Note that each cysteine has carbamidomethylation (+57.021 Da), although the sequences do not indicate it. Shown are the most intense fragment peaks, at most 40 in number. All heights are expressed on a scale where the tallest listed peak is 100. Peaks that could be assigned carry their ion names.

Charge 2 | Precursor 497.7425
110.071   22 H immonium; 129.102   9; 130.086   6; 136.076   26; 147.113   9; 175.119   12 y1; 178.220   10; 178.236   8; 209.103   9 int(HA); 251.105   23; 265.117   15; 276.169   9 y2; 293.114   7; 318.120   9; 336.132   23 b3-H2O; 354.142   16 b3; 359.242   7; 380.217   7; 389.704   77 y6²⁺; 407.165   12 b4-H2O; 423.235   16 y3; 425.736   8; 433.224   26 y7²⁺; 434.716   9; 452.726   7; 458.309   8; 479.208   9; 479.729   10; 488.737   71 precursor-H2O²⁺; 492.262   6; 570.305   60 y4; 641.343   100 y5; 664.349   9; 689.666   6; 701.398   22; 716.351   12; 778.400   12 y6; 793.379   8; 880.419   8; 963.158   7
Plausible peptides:
  ESHAFFTR - 0.99
Mods: none; Formula: C45H63N13O13; Calculated monoisotopic mass: 993.4668 Da; Precursor error: +3.6 ppm; Bonds covered: 7 of 7; From protein: Cochlin (Coch, Q62507); Position in protein: 520-527; Residues whose order the peaks leave open: none

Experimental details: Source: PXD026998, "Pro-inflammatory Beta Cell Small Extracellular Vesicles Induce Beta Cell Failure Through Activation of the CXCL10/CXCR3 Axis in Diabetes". organism=Mus musculus. Sample details: strain: MIN6; material: small extracellular vesicles from beta cells. Peptides were produced with trypsin as the protease. Acquisition: HCD on Orbitrap Fusion Lumos.